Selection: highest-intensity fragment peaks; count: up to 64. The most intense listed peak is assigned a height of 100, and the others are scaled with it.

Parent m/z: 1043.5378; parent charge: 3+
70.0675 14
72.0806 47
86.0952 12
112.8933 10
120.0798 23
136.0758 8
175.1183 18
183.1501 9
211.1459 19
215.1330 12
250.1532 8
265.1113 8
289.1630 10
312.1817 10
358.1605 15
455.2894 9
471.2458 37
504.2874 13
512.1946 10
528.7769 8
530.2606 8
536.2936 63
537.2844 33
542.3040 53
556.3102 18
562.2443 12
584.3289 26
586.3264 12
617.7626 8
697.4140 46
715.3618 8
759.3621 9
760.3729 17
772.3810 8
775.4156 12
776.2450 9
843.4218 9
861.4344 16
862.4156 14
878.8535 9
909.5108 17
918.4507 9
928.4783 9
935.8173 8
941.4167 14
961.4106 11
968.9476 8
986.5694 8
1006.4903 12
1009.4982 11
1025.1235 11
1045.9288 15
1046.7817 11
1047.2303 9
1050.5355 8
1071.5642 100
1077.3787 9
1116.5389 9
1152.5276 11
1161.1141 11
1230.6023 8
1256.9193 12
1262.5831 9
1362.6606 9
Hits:
- LEDLILPIFVEEGIDDFVPITSMPGVNR - good, 90%
Theoretical neutral mass: 3127.6151 Da
Bonds covered: 10 of 27
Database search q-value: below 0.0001
From protein: Delta-aminolevulinic acid dehydratase (hemB, Q88IT6)
Location: 30-57
Precursor neutral mass: 3127.592 Da
What each peak is: y_1 = 175.1183, y_2 = 289.1630, y_5 = 542.3040, y_7 = 760.3729, y_8 = 861.4344, y_10 = 1071.5642, y_10^2+ = 536.2936, b_3 = 358.1605, b_4 = 471.2458, b_5 = 584.3289, b_6 = 697.4140, y_8-H2O = 843.4218, LP-CO internal = 183.1501, LP internal = 211.1459, DLIL internal = 455.2894, PIFVE internal = 586.3264, immonium P = 70.0675, immonium V = 72.0806, immonium L/I = 86.0952, immonium F = 120.0798

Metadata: The sample was taken from Pseudomonas putida KT2440. Sample conditions: strain: KT2440; material: cell pellet; time: 10 hours. Enzyme: trypsin. Instrument: 6550 iFunnel Q-TOF LC/MS.